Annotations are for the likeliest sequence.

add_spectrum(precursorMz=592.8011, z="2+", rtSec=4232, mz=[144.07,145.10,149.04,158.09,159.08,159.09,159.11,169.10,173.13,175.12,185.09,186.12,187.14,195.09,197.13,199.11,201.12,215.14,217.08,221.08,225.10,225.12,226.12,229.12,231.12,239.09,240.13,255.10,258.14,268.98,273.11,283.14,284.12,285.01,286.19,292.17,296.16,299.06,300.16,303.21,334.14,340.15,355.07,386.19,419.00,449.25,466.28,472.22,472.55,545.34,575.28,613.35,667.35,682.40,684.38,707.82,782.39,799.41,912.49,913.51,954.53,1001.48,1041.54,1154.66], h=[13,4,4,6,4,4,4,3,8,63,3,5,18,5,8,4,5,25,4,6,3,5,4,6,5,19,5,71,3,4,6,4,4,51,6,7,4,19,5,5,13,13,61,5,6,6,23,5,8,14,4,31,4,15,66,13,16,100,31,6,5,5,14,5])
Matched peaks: y1 (175.12) | y2 (303.21) | y3 (466.28) | y4 (613.35) | y5 (684.38) | y6 (799.41) | y7 (912.49) | y8 (1041.54) | b1 (144.07) | b2 (273.11) | b3 (386.19) | y1-17 (158.09) | y2-17 (286.19) | y3-17 (449.25) | y5-17 (667.35) | y6-17 (782.39) | b2-18 (255.10) | int. ID-28 (201.12) | int. ID (229.12) | int. YK (292.17) | int. IDA (300.16) | int. DAF (334.14)
Leading candidate: [Acetyl]-TEIDAFYKR
Certainty: 0.99
Also possible: none
Modifications: acetylation on the N-terminus
Theoretical neutral mass: 1183.5873 Da
Precursor mass error: +0.3 ppm
Intensity explained: 56%
Backbone bonds with an ion: 8 of 8
Observed mass: 1183.588 Da
Residues the ladder does not order: none

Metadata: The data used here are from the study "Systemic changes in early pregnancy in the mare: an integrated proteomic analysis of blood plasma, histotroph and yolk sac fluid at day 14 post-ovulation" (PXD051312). Sampled organism(s): Equus caballus. Digestion: trypsin. Which fragmentation method? HCD.